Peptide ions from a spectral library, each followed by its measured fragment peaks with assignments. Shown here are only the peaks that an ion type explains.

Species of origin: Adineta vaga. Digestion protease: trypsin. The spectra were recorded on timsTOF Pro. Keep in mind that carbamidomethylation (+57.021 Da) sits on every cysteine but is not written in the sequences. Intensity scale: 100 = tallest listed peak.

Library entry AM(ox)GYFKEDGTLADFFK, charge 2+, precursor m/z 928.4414
- 276.100=34 b3+
- 294.180=12 y2+
- 411.169=39 a4+
- 439.168=22 b4+
- 556.277=47 y4+
- 558.238=13 a5+
- 586.236=34 b5+
- 627.314=28 y5+
- 708.311=13 b13++
- 709.356=13 y12++
- 714.326=13 b6+
- 819.397=63 y14++
- 819.901=100 y14++ M+1
- 843.370=26 b7+
- 898.465=44 y8+
- 919.418=12 precursor-H2O++
- 958.403=22 b8+
- 1013.498=41 y9+
- 1142.533=44 y10+
- 1270.634=34 y11+
Estimated confidence: confident

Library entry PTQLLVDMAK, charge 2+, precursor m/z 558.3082
- 309.155=15 b3-H2O+
- 327.167=35 b3+
- 328.188=11 int(LVD)
- 343.198=11 int(TQL)
- 349.190=24 y3+
- 355.236=10 int(QLL)
- 440.250=32 b4+
- 441.271=5 int(LLVD)
- 450.256=5 y8-H2O++
- 456.283=7 int(TQLL)
- 464.220=49 y4+
- 536.310=5 b5-NH3+
- 553.337=11 b5+
- 563.287=68 y5+
- 676.371=100 y6+
- 767.427=21 b7+
- 789.456=95 y7+
- 899.513=5 y8-H2O+
- 900.487=32 y8-NH3+
- 917.514=60 y8+
- 1018.559=61 y9+
Estimated confidence: confident

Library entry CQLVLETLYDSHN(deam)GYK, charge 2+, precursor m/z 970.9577
- 289.097=41 b2+
- 367.200=17 y3+
- 374.186=11 a3+
- 402.183=100 b3+
- 473.253=15 a4+
- 482.223=24 y4+
- 501.251=87 b4+
- 586.342=13 a5+
- 614.339=28 b5+
- 619.289=16 y5+
- 706.318=40 y6+
- 743.380=18 b6+
- 770.368=12 y13++
- 821.346=26 y7+
- 827.412=26 b7-NH3+
- 939.496=8 b8-H2O+
- 961.954=22 precursor-H2O++
- 962.449=36 precursor-NH3++
- 984.408=57 y8+
- 1097.493=19 y9+
- 1198.539=21 y10+
- 1327.569=10 y11+
- 1422.651=7 y12-H2O+
- 1440.662=26 y12+
Estimated confidence: confident